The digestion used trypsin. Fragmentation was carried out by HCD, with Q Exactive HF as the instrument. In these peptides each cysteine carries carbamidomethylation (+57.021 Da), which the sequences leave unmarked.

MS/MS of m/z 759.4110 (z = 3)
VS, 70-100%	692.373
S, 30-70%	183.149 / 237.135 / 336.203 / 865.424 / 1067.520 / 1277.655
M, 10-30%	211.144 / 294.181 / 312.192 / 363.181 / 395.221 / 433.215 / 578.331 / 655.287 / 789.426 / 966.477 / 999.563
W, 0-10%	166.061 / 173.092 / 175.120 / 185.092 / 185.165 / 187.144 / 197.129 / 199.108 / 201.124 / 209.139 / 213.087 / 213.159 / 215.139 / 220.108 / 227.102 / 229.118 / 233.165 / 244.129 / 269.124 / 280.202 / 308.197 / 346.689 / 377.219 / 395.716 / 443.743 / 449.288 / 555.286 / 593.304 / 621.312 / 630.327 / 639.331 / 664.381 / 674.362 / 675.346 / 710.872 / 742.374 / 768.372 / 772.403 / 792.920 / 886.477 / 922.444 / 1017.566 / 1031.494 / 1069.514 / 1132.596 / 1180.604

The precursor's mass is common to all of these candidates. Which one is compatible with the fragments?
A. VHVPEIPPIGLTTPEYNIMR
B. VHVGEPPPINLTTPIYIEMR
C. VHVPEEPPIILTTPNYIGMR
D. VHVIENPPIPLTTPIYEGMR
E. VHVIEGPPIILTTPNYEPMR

Candidate D: VHVIENPPIPLTTPIYEGMR.

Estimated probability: 99%
Annotated peaks: y1 = 175.120, int. PI-CO = 183.149, int. VI-CO = 185.165, int. LT-CO = 187.144, int. LT-H2O = 197.129, int. TP = 199.108, a2 = 209.139, int. PI = 211.144, int. VI = 213.159, int. LT = 215.139, b2 = 237.135, int. PLT-H2O = 294.181, int. PPI = 308.197, int. PLT = 312.192, b3 = 336.203, b6 2+ = 346.689, y3 = 363.181, b7 2+ = 395.221, y7 2+ = 433.215, b8 2+ = 443.743, b4 = 449.288, b5 = 578.331, y11-H2O 2+ = 630.327, y11 2+ = 639.331, y5 = 655.287, a6 = 664.381, b6-H2O = 674.362, b6-NH3 = 675.346, b6 = 692.373, y6 = 768.372, b7-NH3 = 772.403, b7 = 789.426, y14 2+ = 792.920, y7 = 865.424, b8 = 886.477, y8 = 966.477, b9 = 999.563, y9 = 1067.520, y10 = 1180.604, y11 = 1277.655